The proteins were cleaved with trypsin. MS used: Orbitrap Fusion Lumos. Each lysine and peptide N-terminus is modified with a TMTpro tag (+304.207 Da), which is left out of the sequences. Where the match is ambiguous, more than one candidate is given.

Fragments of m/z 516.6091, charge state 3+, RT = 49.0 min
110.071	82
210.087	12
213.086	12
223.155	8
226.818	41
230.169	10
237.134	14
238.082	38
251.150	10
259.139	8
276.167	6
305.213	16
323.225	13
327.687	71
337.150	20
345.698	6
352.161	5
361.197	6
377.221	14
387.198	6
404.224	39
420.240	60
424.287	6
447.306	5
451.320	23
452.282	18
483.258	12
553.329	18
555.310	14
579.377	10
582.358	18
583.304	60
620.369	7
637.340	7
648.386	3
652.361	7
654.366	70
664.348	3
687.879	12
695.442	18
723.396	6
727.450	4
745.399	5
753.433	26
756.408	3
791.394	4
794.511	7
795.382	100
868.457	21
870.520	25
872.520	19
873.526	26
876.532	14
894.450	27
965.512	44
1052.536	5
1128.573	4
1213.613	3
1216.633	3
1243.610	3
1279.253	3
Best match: DYPDVHLQTR (99%)
PTMs: only the fixed ones; Molecular formula: C62[13C]7H107N17[15N]2O21; Calculated monoisotopic mass: 1546.8064 Da; Precursor error: -0.6 ppm; Backbone bonds with an ion: 7 of 9; Neutral mass: 1546.805 Da
Annotation:
795.38: b4
110.07: imm H
327.69: y5++
654.37: y5
420.24: b1
583.30: b2
965.51: y8
404.22: y3
894.45: b5
753.43: y6
868.46: y7
305.21: intact tag
377.22: y6++
237.13: internal VH
555.31: a2
213.09: internal PD
483.26: y8++
251.15: internal HL
259.14: y2-NH3
223.16: internal HL-CO
637.34: y5-NH3
652.36: a3
276.17: y2
387.20: y3-NH3
352.16: internal DVH
1128.57: y9